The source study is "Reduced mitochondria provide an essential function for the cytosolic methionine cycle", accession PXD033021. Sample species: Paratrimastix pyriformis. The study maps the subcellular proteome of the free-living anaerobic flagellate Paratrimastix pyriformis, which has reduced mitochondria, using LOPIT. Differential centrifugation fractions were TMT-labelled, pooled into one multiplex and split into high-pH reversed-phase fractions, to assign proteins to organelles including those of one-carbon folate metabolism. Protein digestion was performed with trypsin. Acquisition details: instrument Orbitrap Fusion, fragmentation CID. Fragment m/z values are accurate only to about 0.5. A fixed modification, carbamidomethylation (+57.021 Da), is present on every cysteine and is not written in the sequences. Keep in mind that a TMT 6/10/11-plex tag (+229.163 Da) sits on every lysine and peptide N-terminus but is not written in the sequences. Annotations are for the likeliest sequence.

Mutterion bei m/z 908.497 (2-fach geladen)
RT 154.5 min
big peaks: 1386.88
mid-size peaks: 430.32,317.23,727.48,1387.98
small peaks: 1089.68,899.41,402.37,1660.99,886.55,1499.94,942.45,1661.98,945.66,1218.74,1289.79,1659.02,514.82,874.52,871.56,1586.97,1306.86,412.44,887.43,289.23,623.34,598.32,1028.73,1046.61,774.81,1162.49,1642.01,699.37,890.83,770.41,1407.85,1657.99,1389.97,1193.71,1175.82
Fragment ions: y5 = 623.34, y6 +F = 770.41, y7 +T = 871.56, y8 +A = 942.45, y9 +F = 1089.68, y10 +E = 1218.74, y11 +A = 1289.79, y12 +P = 1386.88, y13 +L = 1499.94, b1 +S = 317.23, b2 +L = 430.32, b5 +PAE = 727.48, b6 +F = 874.52, b7 +A = 945.66, b8 +T = 1046.61, b9 +F = 1193.71, b10 +L = 1306.86, b11 +T = 1407.85, b13 +YA = 1642.01, b2-H2O = 412.44, b8-H2O = 1028.73, b9-H2O = 1175.82, b11-H2O = 1389.97, a1 = 289.23, a2 = 402.37, p-H2O 2+ = 899.41, y12 isotope = 1387.98
Best candidate: SLPAEFATFLTYAR
Certainty: 99%
Mods: only the fixed ones | Matched intensity: 81% | Order not shown by the fragments: Y12-A13